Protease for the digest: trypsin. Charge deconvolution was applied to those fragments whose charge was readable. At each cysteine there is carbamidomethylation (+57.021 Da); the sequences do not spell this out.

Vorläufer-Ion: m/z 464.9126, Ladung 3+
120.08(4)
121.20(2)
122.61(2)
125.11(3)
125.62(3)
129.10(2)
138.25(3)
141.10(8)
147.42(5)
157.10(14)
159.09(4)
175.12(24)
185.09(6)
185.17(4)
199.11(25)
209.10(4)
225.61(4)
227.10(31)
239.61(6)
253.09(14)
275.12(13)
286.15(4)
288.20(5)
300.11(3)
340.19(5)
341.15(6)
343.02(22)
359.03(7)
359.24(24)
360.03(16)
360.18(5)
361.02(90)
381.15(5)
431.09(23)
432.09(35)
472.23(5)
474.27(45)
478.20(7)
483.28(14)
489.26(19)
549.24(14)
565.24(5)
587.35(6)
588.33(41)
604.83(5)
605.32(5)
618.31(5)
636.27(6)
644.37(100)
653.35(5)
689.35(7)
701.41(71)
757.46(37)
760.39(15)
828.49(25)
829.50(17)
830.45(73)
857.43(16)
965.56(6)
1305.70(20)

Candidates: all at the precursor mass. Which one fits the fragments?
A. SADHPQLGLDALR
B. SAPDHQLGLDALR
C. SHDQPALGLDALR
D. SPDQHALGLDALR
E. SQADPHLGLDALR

D, sequence SPDQHALGLDALR. Ion types: b and y; matched: 10 for A, 10 for B, 12 for C, 17 for D and 10 for E.

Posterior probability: 99%
Annotated peaks:
| m/z | ion |
|---|---|
| 175.12 | y1 |
| 288.20 | y2 |
| 359.24 | y3 |
| 474.27 | y4 |
| 587.35 | y5 |
| 644.37 | y6 |
| 757.46 | y7 |
| 828.49 | y8 |
| 965.56 | y9 |
| 483.28 | y9²⁺ |
| 604.83 | y11²⁺ |
| 1305.70 | y12 |
| 653.35 | y12²⁺ |
| 185.09 | b2 |
| 300.11 | b3 |
| 565.24 | b5 |
| 636.27 | b6 |
| 157.10 | a2 |
| 341.15 | int PDQ |
| 381.15 | int DQH |
| 478.20 | int PDQH |
| 549.24 | int PDQHA |